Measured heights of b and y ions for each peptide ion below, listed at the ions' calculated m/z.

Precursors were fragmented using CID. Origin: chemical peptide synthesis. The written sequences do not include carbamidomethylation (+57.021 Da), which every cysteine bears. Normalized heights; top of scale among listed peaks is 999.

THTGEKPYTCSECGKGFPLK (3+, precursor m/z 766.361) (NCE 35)
239.1139	140	b2
260.1969	10	y2
340.1616	50	b3
345.2209	10	y6++
357.2496	100	y3
373.7316	20	y7++
397.1830	10	b4
453.7469	30	y8++
504.3181	20	y4
508.2458	30	b9++
518.2682	10	y9++
526.2256	60	b5
561.3395	90	y5
588.2611	50	b10++
631.7772	20	b11++
641.7996	30	y11++
654.3206	60	b6
689.4344	30	y6
692.3234	60	y12++
696.2985	60	b12++
746.4559	200	y7
751.3734	100	b7
822.3815	130	y14++
868.8720	40	b15++
886.4290	110	y15++
897.3827	40	b16++
906.4866	50	y8
950.9503	50	y16++
970.9169	110	b17++
979.4609	400	y17++
1015.4843	20	b9
1029.9847	999	y18++
1035.5292	20	y9
1075.9854	240	b19++
1122.5612	30	y10
1175.5150	10	b10
1282.5918	20	y11
1383.6395	10	y12
1643.7556	20	y14

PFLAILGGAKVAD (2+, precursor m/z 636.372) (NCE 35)
205.0819	60	y2
245.1284	110	b2
304.1503	60	y3
358.2125	180	b3
429.2496	330	b4
432.2453	90	y4
457.7689	10	y10++
484.8000	250	b10++
503.2824	70	y5
514.3110	150	y11++
534.3342	629	b11++
542.3337	619	b5
560.3038	270	y6
569.8528	759	b12++
587.8452	30	y12++
617.3253	999	y7
655.4178	609	b6
712.4392	210	b7
730.4094	569	y8
769.4607	100	b8
840.4978	240	b9
843.4935	220	y9
914.5306	170	y10
968.5928	330	b10
1027.6146	140	y11
1067.6611	470	b11
1138.6982	60	b12
1174.6830	10	y12

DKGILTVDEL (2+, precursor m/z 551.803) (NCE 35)
244.1292	50	b2
261.1445	70	y2
301.1506	10	b3
376.1714	390	y3
414.2347	799	b4
421.7346	20	b8++
475.2399	310	y4
486.2558	270	b9++
494.2897	20	y9++
527.3188	989	b5
576.2875	869	y5
628.3665	529	b6
689.3716	999	y6
727.4349	989	b7
802.4557	20	y7
842.4618	320	b8
859.4771	180	y8
971.5044	619	b9